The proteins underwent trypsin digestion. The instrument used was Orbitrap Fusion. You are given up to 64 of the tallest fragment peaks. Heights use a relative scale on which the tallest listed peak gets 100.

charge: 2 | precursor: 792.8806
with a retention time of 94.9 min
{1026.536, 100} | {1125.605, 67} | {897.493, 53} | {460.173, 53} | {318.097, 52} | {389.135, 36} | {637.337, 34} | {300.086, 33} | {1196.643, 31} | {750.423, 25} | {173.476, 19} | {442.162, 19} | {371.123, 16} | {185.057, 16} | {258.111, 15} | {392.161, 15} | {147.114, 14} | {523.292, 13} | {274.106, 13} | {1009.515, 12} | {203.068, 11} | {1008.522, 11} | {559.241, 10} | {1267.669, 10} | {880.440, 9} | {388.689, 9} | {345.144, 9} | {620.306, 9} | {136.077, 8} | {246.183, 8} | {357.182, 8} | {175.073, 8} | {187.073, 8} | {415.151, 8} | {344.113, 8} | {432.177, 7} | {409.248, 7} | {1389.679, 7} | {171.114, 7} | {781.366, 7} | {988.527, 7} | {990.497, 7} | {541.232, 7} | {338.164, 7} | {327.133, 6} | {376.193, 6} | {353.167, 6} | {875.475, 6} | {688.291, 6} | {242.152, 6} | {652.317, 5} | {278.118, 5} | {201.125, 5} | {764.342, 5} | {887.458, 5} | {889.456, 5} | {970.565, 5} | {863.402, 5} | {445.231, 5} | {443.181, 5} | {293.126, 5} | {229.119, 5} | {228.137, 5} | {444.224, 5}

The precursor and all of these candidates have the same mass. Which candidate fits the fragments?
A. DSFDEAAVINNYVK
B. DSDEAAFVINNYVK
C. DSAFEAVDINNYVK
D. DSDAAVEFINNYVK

D
Count the b and y ions that match: 7 for A, 9 for B, 8 for C and 17 for D.

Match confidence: secure, 99%
Fragment matches: immonium Y at 136.077, y(1) at 147.114, int. AV at 171.114, a(2) at 175.073, b(2)-H2O at 185.057, int. DA at 187.073, int. VE-CO at 201.125, b(2) at 203.068, int. IN at 228.137, int. VE at 229.119, int. AAV at 242.152, y(2) at 246.183, int. DAA at 258.111, int. SDA at 274.106, int. NY at 278.118, b(3)-H2O at 300.086, b(3) at 318.097, int. SDAA at 345.144, int. DAAV at 357.182, b(4)-H2O at 371.123, int. VEF at 376.193, b(4) at 389.135, int. NNY at 392.161, y(3) at 409.248, a(5) at 432.177, b(5)-H2O at 442.162, b(5) at 460.173, y(4) at 523.292, b(6)-H2O at 541.232, b(6) at 559.241, y(5)-NH3 at 620.306, y(5) at 637.337, b(7) at 688.291, y(6) at 750.423, y(7) at 897.493, y(8)-H2O at 1008.522, y(8)-NH3 at 1009.515, y(8) at 1026.536, y(9) at 1125.605, y(10) at 1196.643, y(11) at 1267.669